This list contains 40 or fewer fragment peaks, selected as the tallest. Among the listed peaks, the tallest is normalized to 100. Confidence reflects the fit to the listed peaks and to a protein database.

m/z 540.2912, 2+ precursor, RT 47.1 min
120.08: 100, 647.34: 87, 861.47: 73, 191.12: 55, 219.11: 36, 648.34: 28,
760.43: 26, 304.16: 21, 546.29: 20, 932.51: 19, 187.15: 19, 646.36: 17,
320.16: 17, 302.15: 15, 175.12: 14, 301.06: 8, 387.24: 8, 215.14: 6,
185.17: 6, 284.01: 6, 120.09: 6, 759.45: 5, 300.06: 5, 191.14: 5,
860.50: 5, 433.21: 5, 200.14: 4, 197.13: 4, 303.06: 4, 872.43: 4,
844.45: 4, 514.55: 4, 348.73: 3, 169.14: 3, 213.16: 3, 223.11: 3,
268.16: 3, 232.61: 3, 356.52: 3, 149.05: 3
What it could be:
1) FATLTLQ[Deamidated]ER [99%]
Modifications: deamidation on Q7 | Molecular formula: C48H78N12O16 | Calculated mass: 1078.5659 Da | Precursor error: +1.8 ppm | From protein: Dystrophia myotonica WD repeat-containing protein (DMWD, Q09019) | Location: 523-531 | Species: Homo sapiens | Precursor neutral mass: 1078.568 Da | Stretches of unproven order: none
Explained peaks:
  120.08 Imm-F
  175.12 y1
  187.15 int TL-CO
  191.12 a2
  197.13 int TL-H2O
  215.14 int TL
  219.11 b2
  302.15 b3-H2O
  304.16 y2
  320.16 b3
  433.21 y3
  546.29 y4
  647.34 y5
  844.45 y7-NH3
  861.47 y7
  932.51 y8

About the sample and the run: The origin of the sample is Homo sapiens. Digestion: trypsin. Fragmentation method: HCD.